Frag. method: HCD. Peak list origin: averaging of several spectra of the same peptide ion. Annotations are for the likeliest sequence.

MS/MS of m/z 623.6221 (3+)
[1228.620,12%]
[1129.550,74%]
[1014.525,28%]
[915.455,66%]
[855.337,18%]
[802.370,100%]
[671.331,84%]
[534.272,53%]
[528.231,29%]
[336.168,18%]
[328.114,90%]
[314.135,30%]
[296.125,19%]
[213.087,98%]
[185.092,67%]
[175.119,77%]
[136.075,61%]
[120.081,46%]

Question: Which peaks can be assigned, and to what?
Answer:
- y1, 175.119
- y4, 534.272
- y5, 671.331
- y5 2+, 336.168
- y6, 802.370
- y7, 915.455
- y8, 1014.525
- y9, 1129.550
- y10, 1228.620
- b2, 213.087
- b3, 328.114
- b8, 855.337
- a2, 185.092
- PDT-H2O internal, 296.125
- PDT internal, 314.135
- PDTVD internal, 528.231

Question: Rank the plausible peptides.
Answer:
1) PDDPDTVDVIMHMLDR | high